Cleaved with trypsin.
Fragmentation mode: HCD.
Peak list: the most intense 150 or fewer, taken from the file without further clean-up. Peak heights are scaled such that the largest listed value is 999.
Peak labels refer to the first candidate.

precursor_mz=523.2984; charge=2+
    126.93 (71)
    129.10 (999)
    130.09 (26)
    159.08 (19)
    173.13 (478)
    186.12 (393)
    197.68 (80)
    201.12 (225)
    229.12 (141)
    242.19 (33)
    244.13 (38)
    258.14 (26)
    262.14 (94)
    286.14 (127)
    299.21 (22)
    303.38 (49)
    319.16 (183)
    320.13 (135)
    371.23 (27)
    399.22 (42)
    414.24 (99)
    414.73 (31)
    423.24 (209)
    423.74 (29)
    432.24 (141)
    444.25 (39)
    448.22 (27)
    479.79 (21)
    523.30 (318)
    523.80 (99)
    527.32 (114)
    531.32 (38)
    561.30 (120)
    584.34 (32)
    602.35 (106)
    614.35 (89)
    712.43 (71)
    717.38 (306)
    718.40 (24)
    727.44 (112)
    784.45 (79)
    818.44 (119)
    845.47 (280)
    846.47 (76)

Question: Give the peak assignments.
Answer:
262.14  y2 +KD
319.16  y3 +G
432.24  y4 +L
531.32  y5 +V
602.35  y6 +A
717.38  y7 +D
845.47  y8 +K
423.24  y8^2+
479.79  y9^2+ +L
201.12  b2 +SL
444.25  b4 +KD
258.14  b5^2+ +A
614.35  b6 +V
727.44  b7 +L
784.45  b8 +G
244.13  y2-H2O
414.24  y4-H2O
584.34  y6-H2O
414.73  y8-NH3^2+
173.13  a2
523.30  precursor^2+
186.12  internal GK
242.19  internal LK
286.14  internal DAV
299.21  internal LGK
399.22  internal DAVL
423.74  y8^2+ 13C
523.80  precursor^2+ 13C
846.47  y8 13C

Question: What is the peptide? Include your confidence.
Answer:
* SLKDAVLGKD (99%)

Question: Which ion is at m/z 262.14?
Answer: Assignment for m/z 262.14: y2, i.e. the last 2 residues (KD), charge 1+.